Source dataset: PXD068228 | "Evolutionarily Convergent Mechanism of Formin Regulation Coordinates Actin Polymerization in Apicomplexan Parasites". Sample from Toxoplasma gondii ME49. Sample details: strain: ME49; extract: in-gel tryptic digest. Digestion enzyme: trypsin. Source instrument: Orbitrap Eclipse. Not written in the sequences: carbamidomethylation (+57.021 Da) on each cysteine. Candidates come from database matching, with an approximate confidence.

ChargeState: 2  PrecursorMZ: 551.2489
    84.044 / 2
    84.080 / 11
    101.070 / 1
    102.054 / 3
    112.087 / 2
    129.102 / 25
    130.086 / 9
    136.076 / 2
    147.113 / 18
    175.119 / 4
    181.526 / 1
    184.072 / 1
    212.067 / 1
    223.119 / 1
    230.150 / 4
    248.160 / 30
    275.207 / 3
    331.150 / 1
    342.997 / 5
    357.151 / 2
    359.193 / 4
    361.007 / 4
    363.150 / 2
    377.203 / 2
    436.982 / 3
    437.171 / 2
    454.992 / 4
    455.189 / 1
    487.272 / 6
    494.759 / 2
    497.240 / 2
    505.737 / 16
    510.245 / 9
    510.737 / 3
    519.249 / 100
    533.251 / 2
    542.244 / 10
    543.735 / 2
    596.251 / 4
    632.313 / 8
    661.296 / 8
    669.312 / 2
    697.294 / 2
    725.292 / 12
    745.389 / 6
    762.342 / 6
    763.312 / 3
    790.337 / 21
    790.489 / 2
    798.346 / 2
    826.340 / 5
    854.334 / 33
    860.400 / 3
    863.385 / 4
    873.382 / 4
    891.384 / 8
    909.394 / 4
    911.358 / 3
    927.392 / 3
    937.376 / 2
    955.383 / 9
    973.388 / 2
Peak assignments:
147.11	y1 +K
248.16	y2 +T
377.20	y3 +E
669.31	y5 +YE
798.35	y6 +E
596.25	b4
725.29	b5 +E
363.15	b5++
854.33	b6 +E
955.38	b7 +T
129.10	y1-H2O
130.09	y1-NH3
230.15	y2-H2O
359.19	y3-H2O
661.30	b5-CH4SO
790.34	b6-CH4SO
891.38	b7-CH4SO
937.38	b7-H2O
697.29	a5
826.34	a6
927.39	a7
519.25	prec-CH4SO++
542.24	prec-H2O++
84.04	imm E-H2O
84.08	imm K-NH3
102.05	imm E
112.09	imm R-NH3
136.08	imm Y
Best match: M[Oxidation]REYEETK - near certain, 99%
PTMs: oxidation on M1
Calculated mass: 1100.4808 Da
Error: +2.2 ppm
Matched intensity: 74%
Backbone bonds with an ion: 6 of 7